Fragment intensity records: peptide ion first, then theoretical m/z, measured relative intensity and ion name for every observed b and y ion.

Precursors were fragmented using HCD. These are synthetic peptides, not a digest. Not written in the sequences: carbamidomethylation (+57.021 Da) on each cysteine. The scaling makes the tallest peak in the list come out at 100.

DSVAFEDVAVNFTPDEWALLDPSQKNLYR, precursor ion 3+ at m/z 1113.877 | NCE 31
175.119	9	y1
203.066	6	b2
302.135	25	b3
338.182	4	y2
373.172	23	b4
451.266	3	y3
503.277	5	y8 2+
520.240	5	b5
565.309	5	y4
649.283	4	b6
693.404	4	y5
709.394	2	y12 2+
764.310	7	b7
821.463	2	y6
863.378	3	b8
866.954	5	y14 2+
934.415	5	b9
972.994	20	y16 2+
1005.548	100	y8
1023.518	9	y17 2+
1097.052	6	y18 2+
1120.575	21	y9
1154.074	9	y19 2+
1203.608	7	y20 2+
1233.659	15	y10
1239.127	6	y21 2+
1288.661	3	y22 2+
1346.174	3	y23 2+
1346.743	16	y11
1417.780	12	y12
1603.859	3	y13
1732.902	3	y14
1944.981	11	y16

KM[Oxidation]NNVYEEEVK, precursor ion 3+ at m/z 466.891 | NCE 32
147.113	24	y1
246.181	32	y2
252.615	6	b4 2+
276.138	5	b2
302.150	2	b5 2+
375.224	10	y3
390.181	8	b3
398.690	4	y6 2+
504.223	64	b4
603.292	33	b5
633.309	60	y5
766.355	2	b6
796.372	100	y6

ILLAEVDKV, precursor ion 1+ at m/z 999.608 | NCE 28
118.086	4	y1
227.175	55	b2
246.181	25	y2
340.259	58	b3
361.208	31	y3
411.297	43	b4
460.277	56	y4
540.339	100	b5
589.319	41	y5
639.408	50	b6
660.356	53	y6
754.435	58	b7
773.440	37	y7
882.529	31	b8
886.524	10	y8